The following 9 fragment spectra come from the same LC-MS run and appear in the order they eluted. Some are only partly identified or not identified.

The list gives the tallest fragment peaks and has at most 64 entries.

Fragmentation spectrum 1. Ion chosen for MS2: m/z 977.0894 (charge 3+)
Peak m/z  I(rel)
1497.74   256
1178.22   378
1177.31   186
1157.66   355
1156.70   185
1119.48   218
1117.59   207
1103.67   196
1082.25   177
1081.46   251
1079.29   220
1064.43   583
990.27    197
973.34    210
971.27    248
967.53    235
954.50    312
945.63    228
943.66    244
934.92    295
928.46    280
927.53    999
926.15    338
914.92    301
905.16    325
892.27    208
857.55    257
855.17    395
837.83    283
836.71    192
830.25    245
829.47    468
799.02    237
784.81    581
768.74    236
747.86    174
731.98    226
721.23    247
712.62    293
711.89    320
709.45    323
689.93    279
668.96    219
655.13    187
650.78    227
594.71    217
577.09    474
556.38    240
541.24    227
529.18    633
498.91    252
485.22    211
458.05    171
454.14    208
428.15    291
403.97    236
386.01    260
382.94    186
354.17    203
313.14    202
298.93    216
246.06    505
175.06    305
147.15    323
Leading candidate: SSNNSSPQMQSSSPSPASSNHAN[Deamidated]DPADVK
Match probability: 65%
Could also be: SSNNSSPQMQSSSPSPASSN[Deamidated]HANDPADVK - 15%
Peak annotations under the best match: 529.18 (y5); 1064.43 (y21^2); 246.06 (y2); 577.09 (b6); 147.15 (y1); 175.06 (b2); 934.92 (y19^2); 712.62 (y14^2); 837.83 (b17^2); 386.01 (b4-17); 1081.46 (y10); 971.27 (precursor-18^3); 830.25 (y8); 541.24 (y10^2); 1119.48 (y22-18^2); 594.71 (y18^3); 1177.31 (y23^2)

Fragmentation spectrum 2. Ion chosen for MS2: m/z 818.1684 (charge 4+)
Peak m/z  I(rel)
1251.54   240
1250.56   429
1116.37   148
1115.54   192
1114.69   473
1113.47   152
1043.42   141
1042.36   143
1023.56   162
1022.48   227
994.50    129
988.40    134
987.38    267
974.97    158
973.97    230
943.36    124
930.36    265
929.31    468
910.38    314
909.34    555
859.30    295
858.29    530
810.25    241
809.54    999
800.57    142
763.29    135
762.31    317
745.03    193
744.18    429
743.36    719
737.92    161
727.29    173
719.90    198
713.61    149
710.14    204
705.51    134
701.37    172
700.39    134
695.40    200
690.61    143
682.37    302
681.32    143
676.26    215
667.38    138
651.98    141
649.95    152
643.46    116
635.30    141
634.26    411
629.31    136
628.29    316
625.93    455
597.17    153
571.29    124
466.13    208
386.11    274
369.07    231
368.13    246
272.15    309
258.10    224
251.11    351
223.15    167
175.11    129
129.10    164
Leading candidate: LHNIRPPDAASEVKDSDTPIALADN[Deamidated]GGLEPR
Match probability: 95%
Molecular formula: C139H225N41O50
Precursor error: +3.7 ppm
Bond coverage: 14 of 30
Peak annotations: 743.36 (y7); 858.29 (y8); 1114.69 (b21^2); 929.31 (y9); 744.18 (y7 13C); 634.26 (b5); 251.11 (b2); 628.29 (y6); 272.15 (y2); 682.37 (b19^3); 859.30 (y8 13C); 930.36 (y9 13C); 973.97 (b18^2); 1022.48 (b19^2); 719.90 (b20^3); 223.15 (a2); 1113.47 (y11); 649.95 (b18^3); 1042.36 (y10); 635.30 (b5 13C); 629.31 (y6 13C); 175.11 (y1); 571.29 (y5); 943.36 (b8)

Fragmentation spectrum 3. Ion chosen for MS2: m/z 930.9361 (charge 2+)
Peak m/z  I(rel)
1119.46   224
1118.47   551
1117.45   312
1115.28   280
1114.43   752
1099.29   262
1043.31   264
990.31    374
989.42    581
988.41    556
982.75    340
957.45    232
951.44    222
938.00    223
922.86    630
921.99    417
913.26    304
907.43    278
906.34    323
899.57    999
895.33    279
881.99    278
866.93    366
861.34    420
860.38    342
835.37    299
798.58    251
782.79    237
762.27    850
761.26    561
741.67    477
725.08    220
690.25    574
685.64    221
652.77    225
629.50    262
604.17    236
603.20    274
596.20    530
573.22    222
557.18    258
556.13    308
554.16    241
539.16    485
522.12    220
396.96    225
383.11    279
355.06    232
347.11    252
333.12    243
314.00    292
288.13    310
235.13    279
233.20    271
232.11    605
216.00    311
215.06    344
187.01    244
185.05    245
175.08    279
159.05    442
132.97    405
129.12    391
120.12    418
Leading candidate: DVFQQEAHANLFNN[Deamidated]GR
Match probability: 95%
Molecular formula: C80H117N25O27
Precursor error: +1.4 ppm
Bond coverage: 8 of 15
Peak annotations: 1114.43 (y10); 232.11 (y2); 120.12 (imm. F); 921.99 (precursor-18^2); 215.06 (b2); 906.34 (y8); 835.37 (y7); 1115.28 (y10 13C); 175.08 (y1); 1043.31 (y9); 347.11 (y3); 187.01 (a2); 522.12 (y9^2)

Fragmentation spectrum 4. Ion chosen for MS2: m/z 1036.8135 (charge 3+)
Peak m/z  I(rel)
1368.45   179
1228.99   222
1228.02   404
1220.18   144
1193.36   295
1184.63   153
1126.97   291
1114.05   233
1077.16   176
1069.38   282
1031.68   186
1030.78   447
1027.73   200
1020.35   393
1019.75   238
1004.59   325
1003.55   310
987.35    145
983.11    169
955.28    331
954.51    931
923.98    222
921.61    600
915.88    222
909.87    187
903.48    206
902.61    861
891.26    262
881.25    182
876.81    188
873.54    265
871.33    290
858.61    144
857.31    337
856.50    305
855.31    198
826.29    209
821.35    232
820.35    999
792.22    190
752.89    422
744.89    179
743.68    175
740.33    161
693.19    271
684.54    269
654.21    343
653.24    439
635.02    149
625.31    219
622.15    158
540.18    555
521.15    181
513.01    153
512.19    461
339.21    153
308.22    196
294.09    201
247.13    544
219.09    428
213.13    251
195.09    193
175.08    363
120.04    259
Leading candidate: VFVGHLSDVDC[Carbamidomethyl]VQFHPNSNYVATGSSDR isolated at M+1
Match probability: 99%
Molecular formula: C134H199N39O45S
Bond coverage: 17 of 27
Peak annotations: 954.51 (b9 or y26^3); 902.61 (y24^3); 921.61 (y25^3); 540.18 (b5); 247.13 (b2); 1030.78 (precursor-18^3); 653.24 (b6); 219.09 (a2); 752.89 (y14^2); 1228.02 (y22^2); 175.08 (y1); 1003.55 (y27^3); 1126.97 (y20^2); 871.33 (b15^2); 1069.38 (y10 or b10); 693.19 (y7); 684.54 (y13^2); 120.04 (imm. F); 1019.75 (y18^2 or b18^2); 625.31 (a6); 826.29 (y15^2); 855.31 (b8); 792.22 (y8); 521.15 (y5); 1077.16 (b19^2); 740.33 (b7); 622.15 (y6); 1184.63 (y21^2)

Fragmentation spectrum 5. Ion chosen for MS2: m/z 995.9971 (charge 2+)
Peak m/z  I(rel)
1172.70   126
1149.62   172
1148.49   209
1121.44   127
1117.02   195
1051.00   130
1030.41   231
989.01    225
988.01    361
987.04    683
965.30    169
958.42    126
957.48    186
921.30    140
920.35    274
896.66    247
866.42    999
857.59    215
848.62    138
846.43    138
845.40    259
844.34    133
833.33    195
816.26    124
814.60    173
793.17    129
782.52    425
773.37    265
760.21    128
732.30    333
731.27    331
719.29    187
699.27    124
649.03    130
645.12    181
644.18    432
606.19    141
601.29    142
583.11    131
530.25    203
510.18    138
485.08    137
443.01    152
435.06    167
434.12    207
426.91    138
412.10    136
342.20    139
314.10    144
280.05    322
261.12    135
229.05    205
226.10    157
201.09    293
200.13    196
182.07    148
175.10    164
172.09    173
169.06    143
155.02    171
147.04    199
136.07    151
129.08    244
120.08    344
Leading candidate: QAPMPTDEYLISPITGEK isolated at M+1
Match probability: 75%
Peak annotations: 644.18 (y6); 731.27 (y7); 280.05 (b3-17); 129.08 (y1-18); 434.12 (y4); 147.04 (y1); 200.13 (b2); 957.48 (y9); 645.12 (y6 13C); 172.09 (a2); 136.07 (imm. Y); 182.07 (b2-18); 844.34 (y8); 958.42 (y9 13C)

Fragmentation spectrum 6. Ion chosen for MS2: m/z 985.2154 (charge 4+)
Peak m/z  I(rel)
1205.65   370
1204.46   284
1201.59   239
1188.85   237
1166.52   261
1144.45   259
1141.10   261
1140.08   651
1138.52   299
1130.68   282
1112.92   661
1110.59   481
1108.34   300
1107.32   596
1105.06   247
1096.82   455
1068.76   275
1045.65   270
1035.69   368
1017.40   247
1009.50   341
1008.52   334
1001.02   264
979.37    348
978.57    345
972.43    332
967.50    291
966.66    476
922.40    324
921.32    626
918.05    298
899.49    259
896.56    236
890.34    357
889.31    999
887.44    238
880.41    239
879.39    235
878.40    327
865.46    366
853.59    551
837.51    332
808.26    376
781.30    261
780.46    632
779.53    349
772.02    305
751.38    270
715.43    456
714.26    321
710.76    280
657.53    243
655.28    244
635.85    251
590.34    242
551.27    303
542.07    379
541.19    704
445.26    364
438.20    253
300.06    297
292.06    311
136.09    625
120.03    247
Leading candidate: TAHQIQEIGEYQEMDDDVEYILDALQPHNPPATR isolated at M+1
Match probability: 99%
Molecular formula: C170H258N46O60S
Bond coverage: 17 of 33
Peak annotations: 889.31 (y8); 541.19 (y5); 1140.08 (y20^2); 921.32 (b8); 136.09 (imm. Y); 1107.32 (b10); 715.43 (y13^2); 808.26 (b7); 1205.65 (y21^2); 445.26 (y8^2); 890.34 (y8 13C); 922.40 (b8 13C); 292.06 (b3-18); 772.02 (y14^2); 551.27 (b5); 1108.34 (b10 13C); 918.05 (y16^2); 438.20 (b4); 635.85 (b11^2); 1017.40 (y9); 655.28 (y6); 1201.59 (y11); 887.44 (b15^2); 1188.85 (b20-18^2)

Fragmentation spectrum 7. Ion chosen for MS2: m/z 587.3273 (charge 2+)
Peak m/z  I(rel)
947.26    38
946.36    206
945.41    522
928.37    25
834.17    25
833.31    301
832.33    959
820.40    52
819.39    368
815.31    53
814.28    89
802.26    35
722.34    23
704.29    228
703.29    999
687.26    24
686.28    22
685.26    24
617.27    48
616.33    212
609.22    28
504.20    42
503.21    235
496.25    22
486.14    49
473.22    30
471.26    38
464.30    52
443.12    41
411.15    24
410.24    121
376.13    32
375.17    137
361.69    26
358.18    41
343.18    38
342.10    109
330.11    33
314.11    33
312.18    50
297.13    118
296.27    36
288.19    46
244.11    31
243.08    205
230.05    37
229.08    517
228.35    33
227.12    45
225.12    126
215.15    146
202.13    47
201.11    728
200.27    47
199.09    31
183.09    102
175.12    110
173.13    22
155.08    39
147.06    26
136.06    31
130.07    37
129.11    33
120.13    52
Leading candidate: N[Deamidated]LLESLQSLR
Match probability: 98%
Molecular formula: C50H88N14O18
Precursor error: -0.0 ppm
Bond coverage: 8 of 9
Peak annotations: 703.29 (y6); 832.33 (y7); 201.11 (a2); 945.41 (y8); 229.08 (b2); 833.31 (y7 13C); 503.21 (y4); 704.29 (y6 13C); 616.33 (y5); 946.36 (y8 13C); 375.17 (y3); 175.12 (y1); 342.10 (b3); 814.28 (y7-18); 486.14 (y4-17); 617.27 (y5 13C); 288.19 (y2); 504.20 (y4 13C); 443.12 (a4); 358.18 (y3-17); 471.26 (b4); 314.11 (a3); 376.13 (y3 13C); 473.22 (y8^2); 928.37 (y8-17); 685.26 (y6-18)

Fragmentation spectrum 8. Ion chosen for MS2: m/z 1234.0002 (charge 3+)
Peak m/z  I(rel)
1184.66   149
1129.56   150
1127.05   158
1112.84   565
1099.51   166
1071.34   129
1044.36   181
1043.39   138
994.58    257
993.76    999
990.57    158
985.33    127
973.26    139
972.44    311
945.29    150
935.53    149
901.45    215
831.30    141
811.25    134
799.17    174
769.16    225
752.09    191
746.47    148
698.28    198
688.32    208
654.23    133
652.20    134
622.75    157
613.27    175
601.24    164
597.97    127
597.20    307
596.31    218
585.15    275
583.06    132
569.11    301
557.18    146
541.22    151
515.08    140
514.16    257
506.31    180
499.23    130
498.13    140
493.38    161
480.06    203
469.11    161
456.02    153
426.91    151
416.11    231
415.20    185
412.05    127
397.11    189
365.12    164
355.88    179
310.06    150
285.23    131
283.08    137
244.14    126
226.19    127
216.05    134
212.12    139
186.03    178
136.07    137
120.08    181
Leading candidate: SAGAGATVGSADAPLFQLVPSPSNPSQPLVAILAPNRK isolated at M+1
Match probability: 90%
Molecular formula: C164H268N46O51
Bond coverage: 12 of 37
Peak annotations: 993.76 (y19^2); 597.20 (b8-18); 585.15 (y5); 514.16 (y4); 596.31 (y11^2); 901.45 (y17^2); 698.28 (y6); 397.11 (b6-18); 415.20 (b6); 120.08 (imm. F); 1099.51 (y21^2); 945.29 (b12); 498.13 (b7-18); 1043.39 (y20^2); 811.25 (y7); 216.05 (b3); 654.23 (b9-18)

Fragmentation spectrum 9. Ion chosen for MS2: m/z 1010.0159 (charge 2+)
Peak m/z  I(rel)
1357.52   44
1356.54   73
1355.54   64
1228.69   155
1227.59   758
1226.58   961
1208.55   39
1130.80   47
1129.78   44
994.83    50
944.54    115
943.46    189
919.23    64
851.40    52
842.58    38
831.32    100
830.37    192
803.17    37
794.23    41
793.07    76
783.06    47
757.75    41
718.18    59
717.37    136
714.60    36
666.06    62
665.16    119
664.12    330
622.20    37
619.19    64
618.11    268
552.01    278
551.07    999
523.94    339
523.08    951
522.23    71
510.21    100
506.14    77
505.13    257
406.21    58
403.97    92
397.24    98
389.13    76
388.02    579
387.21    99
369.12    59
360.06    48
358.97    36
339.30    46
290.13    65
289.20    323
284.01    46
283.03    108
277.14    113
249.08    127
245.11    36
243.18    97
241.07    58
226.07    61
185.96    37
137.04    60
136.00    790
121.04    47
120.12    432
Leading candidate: C[Pyro-carbamidomethyl]PFYLEPSVIIVITDGGR
Match probability: 75%
Peak annotations: 551.07 (b4); 1226.58 (y12); 523.08 (a4); 136.00 (imm. Y); 1227.59 (y12 13C); 388.02 (b3); 120.12 (imm. F); 664.12 (b5); 289.20 (y3); 552.01 (b4 13C); 618.11 (y6); 505.13 (y5); 830.37 (y8); 943.46 (y9); 717.37 (y7); 665.16 (b5 13C); 944.54 (y9 13C); 831.32 (y8 13C); 403.97 (y4); 506.14 (y5 13C); 389.13 (b3 13C); 793.07 (b6); 1355.54 (y13); 619.19 (y6 13C); 718.18 (y7 13C); 241.07 (b2); 360.06 (a3); 794.23 (b6 13C); 1208.55 (y12-18)

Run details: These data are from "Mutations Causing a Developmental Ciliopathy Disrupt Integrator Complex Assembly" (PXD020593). The study covers Drosophila melanogaster and Homo sapiens. Conditions of this sample: strain: S2. The peptides come from proteins digested with trypsin. What were the spectra measured on? Orbitrap Fusion. Fragment m/z values are accurate only to about 0.5.